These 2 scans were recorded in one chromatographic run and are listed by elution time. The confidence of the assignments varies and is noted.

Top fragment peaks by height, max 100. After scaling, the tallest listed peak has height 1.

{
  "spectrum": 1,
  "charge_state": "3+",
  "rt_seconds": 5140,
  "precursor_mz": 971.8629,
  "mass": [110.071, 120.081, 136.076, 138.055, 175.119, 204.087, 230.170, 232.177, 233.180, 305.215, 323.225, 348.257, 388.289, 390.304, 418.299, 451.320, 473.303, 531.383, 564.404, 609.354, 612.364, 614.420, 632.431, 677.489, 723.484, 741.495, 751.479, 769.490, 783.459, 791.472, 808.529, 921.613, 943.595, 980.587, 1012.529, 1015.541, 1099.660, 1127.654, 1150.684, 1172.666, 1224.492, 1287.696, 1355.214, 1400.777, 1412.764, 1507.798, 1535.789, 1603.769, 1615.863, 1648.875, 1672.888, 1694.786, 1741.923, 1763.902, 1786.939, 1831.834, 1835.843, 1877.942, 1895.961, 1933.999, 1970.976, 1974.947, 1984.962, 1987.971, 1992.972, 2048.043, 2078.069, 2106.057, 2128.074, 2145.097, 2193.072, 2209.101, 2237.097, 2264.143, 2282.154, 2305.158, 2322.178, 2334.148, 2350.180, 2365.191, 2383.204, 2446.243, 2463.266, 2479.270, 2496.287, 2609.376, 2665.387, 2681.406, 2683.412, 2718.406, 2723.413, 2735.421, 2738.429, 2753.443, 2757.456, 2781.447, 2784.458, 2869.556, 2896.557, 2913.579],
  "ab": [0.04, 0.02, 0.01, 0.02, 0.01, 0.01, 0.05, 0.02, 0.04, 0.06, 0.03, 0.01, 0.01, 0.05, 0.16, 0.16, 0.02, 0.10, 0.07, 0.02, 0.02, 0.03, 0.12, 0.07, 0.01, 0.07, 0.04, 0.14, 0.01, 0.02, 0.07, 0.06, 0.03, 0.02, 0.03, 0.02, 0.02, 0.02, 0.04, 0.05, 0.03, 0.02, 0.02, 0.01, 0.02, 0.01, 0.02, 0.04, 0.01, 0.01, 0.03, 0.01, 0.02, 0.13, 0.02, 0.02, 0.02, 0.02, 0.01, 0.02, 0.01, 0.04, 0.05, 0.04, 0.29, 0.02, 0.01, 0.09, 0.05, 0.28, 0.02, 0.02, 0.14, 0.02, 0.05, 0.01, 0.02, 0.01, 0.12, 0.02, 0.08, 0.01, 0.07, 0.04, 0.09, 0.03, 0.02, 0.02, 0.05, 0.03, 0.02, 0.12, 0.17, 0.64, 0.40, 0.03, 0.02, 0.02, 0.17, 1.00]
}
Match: [TMTpro]-IITHPNFNGNTLDNDIMLIK[TMTpro] with a sodium ion in place of a proton (+21.982 Da) (unlocalised) - 90%
Assigned peaks:
  451.32 y1 +K[TMTpro]
  564.40 y2 +I
  677.49 y3 +L
  808.53 y4 +M
  921.61 y5 +I
  1150.68 y7 +ND
  1287.70 y8 +D[Cation:Na]
  1400.78 y9 +L
  1615.86 y11 +NT
  1672.89 y12 +G
  1786.94 y13 +N
  1934.00 y14 +F
  2048.04 y15 +N
  2145.10 y16 +P
  2282.15 y17 +H
  2383.20 y18 +T
  2496.29 y19 +I
  418.30 b1 +[TMTpro]-I
  531.38 b2 +I
  632.43 b3 +T
  769.49 b4 +H
  980.59 b6 +PN
  1127.65 b7 +F
  1412.76 b10 +NGN
  1763.90 b13 +TLD[Cation:Na]
  1877.94 b14 +N
  1992.97 b15 +D
  2106.06 b16 +I
  2237.10 b17 +M
  2350.18 b18 +L
  2463.27 b19 +I
  2128.07 y16-NH3
  2264.14 y17-H2O
  2365.19 y18-H2O
  2479.27 y19-NH3
  614.42 b3-H2O
  751.48 b4-H2O
  1974.95 b15-H2O
  2446.24 b19-NH3
  390.30 a1
  741.50 a4
  1099.66 a7
  2078.07 a16
  2209.10 a17
  2322.18 a18
  2913.58 precursor
  110.07 imm(H)
  120.08 imm(F)
  305.22 cleaved tag

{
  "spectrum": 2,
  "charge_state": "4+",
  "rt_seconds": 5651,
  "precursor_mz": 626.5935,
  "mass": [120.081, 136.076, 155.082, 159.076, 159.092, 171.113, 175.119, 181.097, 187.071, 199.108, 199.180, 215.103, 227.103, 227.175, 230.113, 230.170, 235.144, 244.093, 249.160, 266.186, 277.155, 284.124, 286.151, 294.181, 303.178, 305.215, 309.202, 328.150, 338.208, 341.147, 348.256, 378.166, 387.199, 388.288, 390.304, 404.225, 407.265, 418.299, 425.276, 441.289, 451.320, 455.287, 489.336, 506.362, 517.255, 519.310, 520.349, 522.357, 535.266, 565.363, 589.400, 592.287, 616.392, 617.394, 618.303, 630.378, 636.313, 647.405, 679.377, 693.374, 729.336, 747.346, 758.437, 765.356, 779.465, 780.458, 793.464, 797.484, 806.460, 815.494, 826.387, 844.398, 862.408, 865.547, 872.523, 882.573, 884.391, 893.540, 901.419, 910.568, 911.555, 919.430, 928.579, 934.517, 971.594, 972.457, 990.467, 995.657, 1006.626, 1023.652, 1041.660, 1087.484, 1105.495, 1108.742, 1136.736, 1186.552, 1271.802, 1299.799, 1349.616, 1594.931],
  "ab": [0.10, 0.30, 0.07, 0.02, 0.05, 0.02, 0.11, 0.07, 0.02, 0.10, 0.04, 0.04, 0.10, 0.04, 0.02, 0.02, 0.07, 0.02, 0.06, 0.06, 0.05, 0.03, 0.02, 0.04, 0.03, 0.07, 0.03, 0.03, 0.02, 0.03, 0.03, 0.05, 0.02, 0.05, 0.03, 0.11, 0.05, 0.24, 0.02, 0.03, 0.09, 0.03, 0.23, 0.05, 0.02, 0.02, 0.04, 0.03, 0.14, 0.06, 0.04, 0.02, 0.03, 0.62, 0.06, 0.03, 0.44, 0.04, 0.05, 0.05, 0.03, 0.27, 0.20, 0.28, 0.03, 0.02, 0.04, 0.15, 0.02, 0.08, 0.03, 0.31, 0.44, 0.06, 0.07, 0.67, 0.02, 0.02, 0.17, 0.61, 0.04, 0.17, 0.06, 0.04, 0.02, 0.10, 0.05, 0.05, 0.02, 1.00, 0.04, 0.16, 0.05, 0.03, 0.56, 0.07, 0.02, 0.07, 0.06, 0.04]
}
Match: [TMTpro]-IAQPT[Dehydrated]LLLYVDAGPETMTQR - 75%
Assigned peaks:
  175.12 y1 +R
  303.18 y2 +Q
  404.23 y3 +T
  535.27 y4 +M
  636.31 y5 +T
  765.36 y6 +E
  862.41 y7 +P
  919.43 y8 +G
  990.47 y9 +A
  1105.50 y10 +D
  418.30 b1 +[TMTpro]-I
  489.34 b2 +A
  617.39 b3 +Q
  797.48 b5 +PT[Dehydrated]
  910.57 b6 +L
  1023.65 b7 +L
  1136.74 b8 +L
  1299.80 b9 +Y
  286.15 y2-NH3
  387.20 y3-NH3
  517.26 y4-H2O
  618.30 y5-H2O
  747.35 y6-H2O
  844.40 y7-H2O
  901.42 y8-H2O
  972.46 y9-H2O
  1087.48 y10-H2O
  1186.55 y11-H2O
  1349.62 y12-H2O
  780.46 b5-NH3
  893.54 b6-NH3
  1006.63 b7-NH3
  390.30 a1
  589.40 a3
  882.57 a6
  995.66 a7
  1108.74 a8
  1271.80 a9
  155.08 int. GP
  159.08 int. DA-CO
  181.10 int. PT[Dehydrated]
  187.07 int. DA
  199.11 int. PE-CO
  199.18 int. LL-CO
  215.10 int. VD
  227.10 int. PE
  227.18 int. LL
  230.11 int. TQ
  244.09 int. DAG
  249.16 int. LY-CO
  277.16 int. LY
  284.12 int. GPE
  294.18 int. PT[Dehydrated]L
  328.15 int. PET
  341.15 int. DAGP
  378.17 int. YVD
  407.27 int. PT[Dehydrated]LL
  520.35 int. PT[Dehydrated]LLL
  136.08 imm(Y)
  305.22 cleaved tag

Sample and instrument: The sample was prepared from Rattus norvegicus. Experimental condition: material: hippocampus; time: aged (70 weeks old at start); tmt mix: ethanol gavage and water gavage rats; fraction: 9. Digest: trypsin. The mass spectrometer was Q Exactive HF.